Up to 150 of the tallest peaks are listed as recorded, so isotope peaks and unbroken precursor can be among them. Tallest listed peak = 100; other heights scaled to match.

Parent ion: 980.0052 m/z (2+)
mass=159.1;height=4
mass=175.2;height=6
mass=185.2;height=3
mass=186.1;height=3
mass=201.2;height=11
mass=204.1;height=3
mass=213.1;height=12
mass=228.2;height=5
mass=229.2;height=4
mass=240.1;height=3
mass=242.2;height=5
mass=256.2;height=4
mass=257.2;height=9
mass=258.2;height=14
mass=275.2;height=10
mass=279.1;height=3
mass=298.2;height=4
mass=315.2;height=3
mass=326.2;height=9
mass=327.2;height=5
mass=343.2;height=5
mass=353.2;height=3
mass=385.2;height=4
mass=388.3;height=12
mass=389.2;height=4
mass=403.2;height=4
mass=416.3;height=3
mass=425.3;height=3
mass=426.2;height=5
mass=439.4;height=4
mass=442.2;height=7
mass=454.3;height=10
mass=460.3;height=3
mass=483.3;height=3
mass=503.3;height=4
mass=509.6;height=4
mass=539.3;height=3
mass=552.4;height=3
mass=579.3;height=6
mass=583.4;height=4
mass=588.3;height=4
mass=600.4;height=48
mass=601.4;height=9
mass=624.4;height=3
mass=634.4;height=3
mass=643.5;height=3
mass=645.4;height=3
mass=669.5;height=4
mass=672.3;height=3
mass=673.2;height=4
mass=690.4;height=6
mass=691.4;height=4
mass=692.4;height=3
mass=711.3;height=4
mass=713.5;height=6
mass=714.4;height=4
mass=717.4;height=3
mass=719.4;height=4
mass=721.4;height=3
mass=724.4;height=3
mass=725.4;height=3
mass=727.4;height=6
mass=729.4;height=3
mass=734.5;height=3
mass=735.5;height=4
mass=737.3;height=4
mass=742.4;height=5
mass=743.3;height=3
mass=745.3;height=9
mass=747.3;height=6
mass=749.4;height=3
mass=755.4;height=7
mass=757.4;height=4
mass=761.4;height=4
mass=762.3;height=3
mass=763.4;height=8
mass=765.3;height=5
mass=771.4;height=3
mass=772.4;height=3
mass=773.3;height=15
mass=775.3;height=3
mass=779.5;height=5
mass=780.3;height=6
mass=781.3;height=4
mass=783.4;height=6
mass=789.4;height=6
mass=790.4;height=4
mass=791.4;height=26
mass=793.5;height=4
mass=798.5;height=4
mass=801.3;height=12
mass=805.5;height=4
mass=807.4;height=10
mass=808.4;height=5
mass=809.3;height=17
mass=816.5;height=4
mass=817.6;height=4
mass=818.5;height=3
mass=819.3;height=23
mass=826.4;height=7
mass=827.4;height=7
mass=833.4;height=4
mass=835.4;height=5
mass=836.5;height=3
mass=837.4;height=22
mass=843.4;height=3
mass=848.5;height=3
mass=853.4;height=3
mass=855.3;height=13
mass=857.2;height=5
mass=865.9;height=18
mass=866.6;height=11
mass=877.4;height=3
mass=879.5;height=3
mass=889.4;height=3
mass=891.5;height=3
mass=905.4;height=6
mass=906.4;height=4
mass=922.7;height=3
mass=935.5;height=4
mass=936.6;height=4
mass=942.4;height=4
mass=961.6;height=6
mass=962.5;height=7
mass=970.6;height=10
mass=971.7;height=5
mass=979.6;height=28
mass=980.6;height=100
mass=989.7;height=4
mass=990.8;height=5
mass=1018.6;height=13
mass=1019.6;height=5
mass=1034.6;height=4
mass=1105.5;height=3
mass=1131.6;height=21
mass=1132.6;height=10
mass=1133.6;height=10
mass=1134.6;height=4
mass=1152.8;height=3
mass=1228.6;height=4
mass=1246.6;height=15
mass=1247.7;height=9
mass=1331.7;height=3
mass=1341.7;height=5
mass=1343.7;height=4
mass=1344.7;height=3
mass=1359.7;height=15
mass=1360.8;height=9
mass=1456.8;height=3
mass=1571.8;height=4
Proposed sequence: DLPGTADHYYLIPDIQK
Conf.: very strong
Lower-ranked matches: n/a
Elemental formula: C90H135N21O28; Monoisotopic mass: 1957.9785 Da; Explained intensity: 29%; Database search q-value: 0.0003; Protein's organism: Trypanosoma brucei
Explained peaks: 201.2 -> a2 | 229.2 -> b2 | 257.2 -> y2-H2O | 258.2 -> y2-NH3 | 275.2 -> y2 | 298.2 -> a3 | 326.2 -> b3 | 388.3 -> y3 | 389.2 -> y3 isotope | 503.3 -> y4 | 583.4 -> y5-NH3 | 600.4 -> y5 | 601.4 -> y5 isotope | 645.4 -> y10++ | 713.5 -> y6 | 714.4 -> y6 isotope | 779.5 -> a8 | 789.4 -> b8-H2O | 790.4 -> b8-H2O isotope | 807.4 -> b8 | 808.4 -> b8 isotope | 817.6 -> y14++ | 826.4 -> y7 | 865.9 -> y15++ | 989.7 -> y8 | 1105.5 -> a10 | 1133.6 -> b10 | 1152.8 -> y9 | 1228.6 -> b11-H2O | 1246.6 -> b11 | 1247.7 -> b11 isotope | 1331.7 -> a12 | 1341.7 -> b12-H2O | 1359.7 -> b12 | 1360.8 -> b12 isotope | 1456.8 -> b13 | 1571.8 -> b14

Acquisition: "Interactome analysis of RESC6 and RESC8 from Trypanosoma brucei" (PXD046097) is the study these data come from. Sample species: Trypanosoma brucei. The peptides come from proteins digested with trypsin. Spectra from Orbitrap Fusion Lumos, fragmentation method HCD. MS2 resolution: low (0.5 m/z tolerance).